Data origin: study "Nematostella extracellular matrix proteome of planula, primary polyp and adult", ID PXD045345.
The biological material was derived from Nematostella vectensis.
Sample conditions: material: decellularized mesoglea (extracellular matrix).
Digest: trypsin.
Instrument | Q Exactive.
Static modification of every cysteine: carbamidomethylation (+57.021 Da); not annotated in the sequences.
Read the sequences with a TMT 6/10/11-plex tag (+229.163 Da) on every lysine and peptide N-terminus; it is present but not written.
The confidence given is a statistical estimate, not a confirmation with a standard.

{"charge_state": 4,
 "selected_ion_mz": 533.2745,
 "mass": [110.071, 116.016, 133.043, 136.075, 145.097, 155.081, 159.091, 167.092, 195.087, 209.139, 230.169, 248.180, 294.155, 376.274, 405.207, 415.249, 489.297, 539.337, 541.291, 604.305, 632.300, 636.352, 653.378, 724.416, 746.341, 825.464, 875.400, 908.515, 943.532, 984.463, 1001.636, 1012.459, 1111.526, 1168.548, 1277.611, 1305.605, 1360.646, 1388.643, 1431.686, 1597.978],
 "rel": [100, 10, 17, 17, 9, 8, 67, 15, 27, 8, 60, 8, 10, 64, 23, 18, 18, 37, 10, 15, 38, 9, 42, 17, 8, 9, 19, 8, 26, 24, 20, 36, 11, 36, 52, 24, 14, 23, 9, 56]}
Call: GQGCWGHVGHTANYK
Match confidence: confident
PTMs: only the fixed ones
Calculated monoisotopic mass: 2129.0631 Da
Mass error: +2.7 ppm
Cleavages seen: 11 of 14
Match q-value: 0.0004
Order not fixed by the main ion series: G1-Q2, G3-C4, W5-G6
Ion assignments: 110.071 (immonium H) | 133.043 (immonium C(cam)) | 136.075 (immonium Y) | 159.091 (immonium W) | 167.092 (int. GH-CO) | 195.087 (int. GH) | 230.169 (tag ion) | 294.155 (int. GHV) | 376.274 (y1) | 415.249 (b2) | 539.337 (y2) | 604.305 (a4) | 632.300 (b4) | 636.352 (y3-NH3) | 653.378 (y3) | 724.416 (y4) | 825.464 (y5) | 875.400 (b6) | 984.463 (a7) | 1012.459 (b7) | 1111.526 (b8) | 1168.548 (b9) | 1277.611 (a10) | 1305.605 (b10) | 1388.643 (b11-H2O)